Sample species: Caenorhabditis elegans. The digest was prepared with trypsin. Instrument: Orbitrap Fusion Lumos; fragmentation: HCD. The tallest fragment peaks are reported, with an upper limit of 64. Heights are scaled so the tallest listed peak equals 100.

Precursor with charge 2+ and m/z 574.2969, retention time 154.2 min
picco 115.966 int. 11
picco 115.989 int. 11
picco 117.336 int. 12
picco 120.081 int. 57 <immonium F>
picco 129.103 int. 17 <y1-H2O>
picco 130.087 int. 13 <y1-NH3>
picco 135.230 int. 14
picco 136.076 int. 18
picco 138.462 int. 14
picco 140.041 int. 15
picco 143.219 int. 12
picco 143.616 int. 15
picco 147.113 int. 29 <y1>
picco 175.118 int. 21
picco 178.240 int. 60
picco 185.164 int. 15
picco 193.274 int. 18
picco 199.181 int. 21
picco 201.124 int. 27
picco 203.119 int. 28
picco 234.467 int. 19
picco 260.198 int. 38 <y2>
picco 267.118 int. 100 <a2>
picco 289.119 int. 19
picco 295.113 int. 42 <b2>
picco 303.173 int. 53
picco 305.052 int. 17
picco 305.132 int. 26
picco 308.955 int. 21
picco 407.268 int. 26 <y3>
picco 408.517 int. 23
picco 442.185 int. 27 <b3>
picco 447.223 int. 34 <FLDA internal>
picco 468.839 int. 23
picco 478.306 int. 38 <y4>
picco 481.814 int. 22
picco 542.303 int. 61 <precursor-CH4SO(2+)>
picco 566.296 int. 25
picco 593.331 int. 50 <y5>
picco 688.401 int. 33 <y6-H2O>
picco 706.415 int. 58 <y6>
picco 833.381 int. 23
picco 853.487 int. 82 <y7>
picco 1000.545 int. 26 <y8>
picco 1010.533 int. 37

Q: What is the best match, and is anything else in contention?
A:
#1 M(ox)FFLDAFLK	0.99

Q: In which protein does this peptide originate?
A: Innexin (inx-13, O44887), residues 1 to 9.